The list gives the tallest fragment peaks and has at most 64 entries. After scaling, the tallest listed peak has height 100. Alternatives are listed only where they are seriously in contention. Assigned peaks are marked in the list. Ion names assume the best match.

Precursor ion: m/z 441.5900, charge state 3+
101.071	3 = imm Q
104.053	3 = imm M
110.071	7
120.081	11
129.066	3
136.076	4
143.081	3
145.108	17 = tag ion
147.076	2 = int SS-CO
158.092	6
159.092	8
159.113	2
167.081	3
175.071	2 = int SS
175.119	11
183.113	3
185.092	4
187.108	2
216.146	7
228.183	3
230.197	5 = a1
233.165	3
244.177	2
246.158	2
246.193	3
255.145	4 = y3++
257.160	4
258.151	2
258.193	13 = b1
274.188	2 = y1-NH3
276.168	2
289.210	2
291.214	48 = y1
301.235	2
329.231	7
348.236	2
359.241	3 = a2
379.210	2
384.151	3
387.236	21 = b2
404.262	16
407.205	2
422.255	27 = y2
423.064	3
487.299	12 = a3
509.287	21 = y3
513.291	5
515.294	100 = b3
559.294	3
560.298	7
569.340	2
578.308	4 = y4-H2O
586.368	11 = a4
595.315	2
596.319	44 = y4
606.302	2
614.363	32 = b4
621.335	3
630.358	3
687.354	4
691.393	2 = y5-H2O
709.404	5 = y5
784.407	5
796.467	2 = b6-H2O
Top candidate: [iTRAQ4plex]-LEQVLSSMK[iTRAQ4plex], probability 0.99
Elemental formula: C52[13C]6H103N13[15N]2O17S; Precursor mass error: -2.8 ppm; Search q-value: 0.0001; From protein: Isocitrate dehydrogenase [NAD] subunit, mitochondrial (Idh3b, Q91VA7); Organism: Mus musculus; Neutral mass: 1321.748 Da; Order not shown by the fragments: none

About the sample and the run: Material from Mus musculus was analysed. Recorded for this sample: material: sperm; itraq mix: Cmtm4 knockout and wild type. Enzyme used for proteolysis: trypsin. The mass spectrometer was Q Exactive.